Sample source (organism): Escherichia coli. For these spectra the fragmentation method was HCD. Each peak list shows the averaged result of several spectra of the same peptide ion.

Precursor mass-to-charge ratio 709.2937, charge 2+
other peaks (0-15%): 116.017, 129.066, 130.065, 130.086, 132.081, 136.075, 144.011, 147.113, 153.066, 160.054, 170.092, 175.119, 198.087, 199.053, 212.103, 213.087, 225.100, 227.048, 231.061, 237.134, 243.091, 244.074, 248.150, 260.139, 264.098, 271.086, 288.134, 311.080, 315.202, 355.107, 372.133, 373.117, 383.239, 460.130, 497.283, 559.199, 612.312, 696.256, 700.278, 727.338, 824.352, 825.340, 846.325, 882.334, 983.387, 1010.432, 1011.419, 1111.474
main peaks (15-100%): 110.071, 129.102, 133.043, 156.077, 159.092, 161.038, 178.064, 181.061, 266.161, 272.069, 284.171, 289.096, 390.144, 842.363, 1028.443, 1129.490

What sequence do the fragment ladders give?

The precursor, m/z 709.2937 with charge state 2+, has neutral mass 1416.573 Da.

y series, read from the C-terminus, starting from water plus a proton (19.018):
y1 147.113: +128.095 = K
y2 284.171: +137.058 = H
y3 383.239: +99.068 = V
y4 497.283: +114.044 = N
y5 612.312: +115.029 = D
y6 727.338: +115.026 = D
y7 842.363: +115.025 = D
y8 1028.443: +186.080 = W
y9 1129.490: +101.047 = T
Remainder from the last y ion to MH+: 288.09 = a stretch of undetermined residues

b ladder, starting at 1.007 for a proton, read from the N-terminus:
b 289.096: +288.089 = a stretch of undetermined residues
b 390.144: +101.048 = T

Partial sequence: [gap 288.089]TWDDDNVHK.

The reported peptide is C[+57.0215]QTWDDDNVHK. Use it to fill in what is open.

C[+57.0215]Q accounts for the 288.089 gap (calc. 288.089).
Total: 1416.573 Da calculated, 1416.573 Da from the precursor.

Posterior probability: 99%
Annotation:
y1: 147.113
y2: 284.171
y3: 383.239
y4: 497.283
y5: 612.312
y6: 727.338
y7: 842.363
y8: 1028.443
y9: 1129.490
b2: 289.096
b3: 390.144
y1-H2O: 129.102
y1-NH3: 130.086
y2-H2O: 266.161
y7-H2O: 824.352
y7-NH3: 825.340
y8-H2O: 1010.432
y8-NH3: 1011.419
y9-H2O: 1111.474
b2-H2O: 271.086
b2-NH3: 272.069
b3-H2O: 372.133
b3-NH3: 373.117
b4-NH3: 559.199
a1: 133.043
DD internal: 231.061
VH internal: 237.134
TW-CO internal: 260.139
TW internal: 288.134
DDDN internal: 460.130
Imm-H: 110.071
Imm-W: 159.092